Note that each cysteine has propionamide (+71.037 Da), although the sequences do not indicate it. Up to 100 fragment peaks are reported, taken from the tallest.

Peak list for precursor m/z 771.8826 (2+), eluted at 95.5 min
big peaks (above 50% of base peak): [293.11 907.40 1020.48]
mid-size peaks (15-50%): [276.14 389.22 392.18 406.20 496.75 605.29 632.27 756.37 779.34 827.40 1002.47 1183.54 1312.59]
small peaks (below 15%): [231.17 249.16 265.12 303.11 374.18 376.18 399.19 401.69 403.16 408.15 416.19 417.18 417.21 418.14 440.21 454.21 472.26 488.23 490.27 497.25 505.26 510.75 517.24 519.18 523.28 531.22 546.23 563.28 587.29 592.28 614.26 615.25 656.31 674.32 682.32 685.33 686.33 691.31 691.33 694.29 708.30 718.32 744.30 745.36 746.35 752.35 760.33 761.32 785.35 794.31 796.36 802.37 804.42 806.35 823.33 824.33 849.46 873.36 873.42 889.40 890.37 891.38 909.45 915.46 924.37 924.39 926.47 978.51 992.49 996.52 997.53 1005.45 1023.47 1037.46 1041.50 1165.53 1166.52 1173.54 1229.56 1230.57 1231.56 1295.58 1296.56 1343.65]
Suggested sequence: FQLTDCQIYEVL - 0.90; QFLTDCQIYEVL - 0.05
These differ by one swap of neighbours.
PTMs: only the fixed ones
Precursor mass error: +4.6 ppm
Bonds covered: 9 of 11
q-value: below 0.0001
Neutral mass: 1541.751 Da
Peptide ends: one end was not made by the enzyme
Residues whose order the peaks leave open: F1-Q2, V11-L12
Fragment assignments for the first candidate: 231.17 -> y2 | 265.12 -> YE-CO internal | 276.14 -> b2 | 293.11 -> YE internal | 303.11 -> CQ internal | 389.22 -> b3 | 392.18 -> YEV internal | 406.20 -> IYE internal | 416.19 -> CQI internal | 472.26 -> b4-H2O | 490.27 -> b4 | 505.26 -> y4-H2O | 519.18 -> TDCQ internal | 523.28 -> y4 | 531.22 -> DCQI internal | 587.29 -> b5-H2O | 605.29 -> b5 | 761.32 -> b6-H2O | 779.34 -> b6 | 889.40 -> b7-H2O | 890.37 -> b7-NH3 | 907.40 -> b7 | 992.49 -> a8 | 1002.47 -> b8-H2O | 1020.48 -> b8 | 1165.53 -> b9-H2O | 1166.52 -> b9-NH3 | 1183.54 -> b9 | 1312.59 -> b10

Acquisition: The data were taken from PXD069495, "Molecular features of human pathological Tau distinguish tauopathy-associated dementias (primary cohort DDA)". Organism of origin: Homo sapiens. The sample: material: cerebral cortex; clinical group: chronic traumatic encephalopathy; extract: sarkosyl-insoluble fraction. The digesting enzyme was trypsin. Instrument = timsTOF Pro.